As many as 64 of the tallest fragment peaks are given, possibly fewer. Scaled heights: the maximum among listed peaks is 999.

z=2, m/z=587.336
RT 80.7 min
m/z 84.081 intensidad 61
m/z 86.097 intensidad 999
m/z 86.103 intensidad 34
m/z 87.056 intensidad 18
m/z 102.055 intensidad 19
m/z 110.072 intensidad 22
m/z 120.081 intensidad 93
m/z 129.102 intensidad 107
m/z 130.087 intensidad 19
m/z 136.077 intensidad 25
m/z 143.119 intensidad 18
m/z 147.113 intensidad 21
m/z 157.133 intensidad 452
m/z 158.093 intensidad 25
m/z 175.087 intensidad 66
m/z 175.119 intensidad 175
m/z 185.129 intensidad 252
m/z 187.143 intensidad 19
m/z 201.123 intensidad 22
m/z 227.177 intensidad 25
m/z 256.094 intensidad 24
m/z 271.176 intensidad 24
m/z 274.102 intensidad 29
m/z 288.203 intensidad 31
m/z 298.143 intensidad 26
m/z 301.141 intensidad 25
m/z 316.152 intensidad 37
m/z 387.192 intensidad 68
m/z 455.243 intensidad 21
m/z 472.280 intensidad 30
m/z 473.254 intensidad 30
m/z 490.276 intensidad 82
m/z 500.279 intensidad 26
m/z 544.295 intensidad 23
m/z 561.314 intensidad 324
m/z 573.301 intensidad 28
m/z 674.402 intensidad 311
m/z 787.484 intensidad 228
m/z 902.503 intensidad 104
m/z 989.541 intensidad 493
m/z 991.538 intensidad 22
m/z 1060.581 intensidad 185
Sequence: LASDLLAW[+15.9949]IR
Estimated probability: 90%
Elemental formula: C54H88N14O15; Share of listed intensity explained: 86%; Backbone bonds with an ion: 9 of 9; Source protein: F-actin cross-linking protein (DPMN_090261, A0A9D4KXE1); Measured neutral mass: 1172.657 Da
Identified fragments: immonium L/I 86.10, y8 989.54, a2 157.13, y4 561.31, y5 674.40, b2 185.13, y6 787.48, y9 1060.58, y1 175.12, y7 902.50, y3 490.28, b4 387.19, int(SDL) 316.15, y2 288.20, a5 472.28, y3-NH3 473.25, int(ASD) 274.10, b5 500.28, int(LL) 227.18, y1-NH3 158.09, int(ASD-H2O) 256.09, y2-NH3 271.18, y4-NH3 544.30

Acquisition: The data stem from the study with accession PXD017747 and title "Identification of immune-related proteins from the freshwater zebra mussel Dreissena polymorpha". Organism of origin: Dreissena polymorpha. For digestion, trypsin was used. These spectra were measured on Q Exactive HF.